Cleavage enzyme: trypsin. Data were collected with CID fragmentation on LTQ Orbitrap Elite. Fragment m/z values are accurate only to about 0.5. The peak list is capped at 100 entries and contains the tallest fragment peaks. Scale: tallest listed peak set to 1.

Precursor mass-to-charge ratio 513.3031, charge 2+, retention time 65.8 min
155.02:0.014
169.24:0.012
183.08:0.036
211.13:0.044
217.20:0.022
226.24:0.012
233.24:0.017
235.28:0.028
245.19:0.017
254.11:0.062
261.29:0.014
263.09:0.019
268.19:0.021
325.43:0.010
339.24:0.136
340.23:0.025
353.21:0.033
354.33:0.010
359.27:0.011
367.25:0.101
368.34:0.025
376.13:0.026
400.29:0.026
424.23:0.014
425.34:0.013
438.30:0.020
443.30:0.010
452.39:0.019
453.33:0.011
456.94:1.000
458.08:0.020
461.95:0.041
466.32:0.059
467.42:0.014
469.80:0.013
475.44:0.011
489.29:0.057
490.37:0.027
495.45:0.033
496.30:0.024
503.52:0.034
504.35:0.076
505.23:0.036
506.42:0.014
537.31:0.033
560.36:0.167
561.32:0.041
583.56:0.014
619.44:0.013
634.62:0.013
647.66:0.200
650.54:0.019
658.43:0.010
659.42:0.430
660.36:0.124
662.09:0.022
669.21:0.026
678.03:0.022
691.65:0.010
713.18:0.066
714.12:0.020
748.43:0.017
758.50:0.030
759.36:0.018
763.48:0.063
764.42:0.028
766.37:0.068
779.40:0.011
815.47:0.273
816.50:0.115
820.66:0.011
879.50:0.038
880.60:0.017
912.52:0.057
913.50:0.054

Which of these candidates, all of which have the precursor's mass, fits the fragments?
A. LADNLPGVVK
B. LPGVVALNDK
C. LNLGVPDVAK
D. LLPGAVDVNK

B, i.e. LPGVVALNDK. The counts of b and y ions that match are 3 for A, 16 for B, 3 for C and 7 for D.

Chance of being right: 0.99
Assigned peaks:
y9^2+ 456.94
y6 659.42
y8 815.47
y5 560.36
a4 339.24
y6 isotope 660.36
y8 isotope 816.50
b4 367.25
prec-18^2+ 504.35
b5 466.32
y9 912.52
y4 489.29
b2 211.13
y5 isotope 561.32
b9 879.50
a2 183.08
b6 537.31
y7 758.50
y3 376.13
b4 isotope 368.34
b3 268.19
a5 438.30
y7 isotope 759.36
b9 isotope 880.60
b5 isotope 467.42